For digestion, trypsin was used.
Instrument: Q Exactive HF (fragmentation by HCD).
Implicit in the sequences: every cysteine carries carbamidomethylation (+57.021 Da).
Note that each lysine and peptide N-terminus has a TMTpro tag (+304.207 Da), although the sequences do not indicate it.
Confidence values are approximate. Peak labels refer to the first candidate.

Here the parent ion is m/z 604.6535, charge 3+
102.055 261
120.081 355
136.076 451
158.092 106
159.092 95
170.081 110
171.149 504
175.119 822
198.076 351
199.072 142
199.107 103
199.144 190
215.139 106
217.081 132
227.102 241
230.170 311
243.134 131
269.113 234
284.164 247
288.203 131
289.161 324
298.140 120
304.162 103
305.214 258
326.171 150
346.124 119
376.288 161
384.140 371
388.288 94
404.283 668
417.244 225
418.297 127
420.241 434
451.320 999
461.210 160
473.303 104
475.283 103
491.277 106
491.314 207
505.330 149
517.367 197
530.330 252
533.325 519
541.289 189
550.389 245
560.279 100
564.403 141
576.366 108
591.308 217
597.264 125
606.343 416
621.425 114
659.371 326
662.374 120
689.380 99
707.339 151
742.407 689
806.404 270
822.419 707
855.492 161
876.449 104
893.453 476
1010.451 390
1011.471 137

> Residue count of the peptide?
13 residues.

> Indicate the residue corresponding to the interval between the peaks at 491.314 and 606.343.
A residue mass of 115.027, that of aspartate (D), matches the observed gap of 115.029.

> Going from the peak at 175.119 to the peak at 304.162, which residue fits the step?
The gap comes to 129.043. The residue that fits is glutamate (E), residue mass 129.043.

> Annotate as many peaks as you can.
y1 = 175.119, b5 = 822.419, y6-CH4SO = 742.407, b1 = 404.283, b6 = 893.453, b3 = 606.343, y5 = 659.371, y6 = 806.404, imm. E = 102.055, whole tag = 305.214, y4 = 530.330, y3 = 417.244, b2 = 491.314, a1 = 376.288, y7-CH4SO = 855.492, internal-AIM[Oxidation]E = 461.210, y1-NH3 = 158.092, b2-H2O = 473.303, y2 = 304.162, b4-H2O = 689.380

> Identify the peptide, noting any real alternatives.
VSDTDAIM[Oxidation]ELIER (almost certain)

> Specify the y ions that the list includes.
y1, y2, y3, y4, y5 and y6.

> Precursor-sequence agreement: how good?
A theoretical m/z of 604.6508 puts the error at +4.4 ppm.

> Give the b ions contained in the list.
b1, b2, b3, b5 and b6.

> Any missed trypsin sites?
No, none.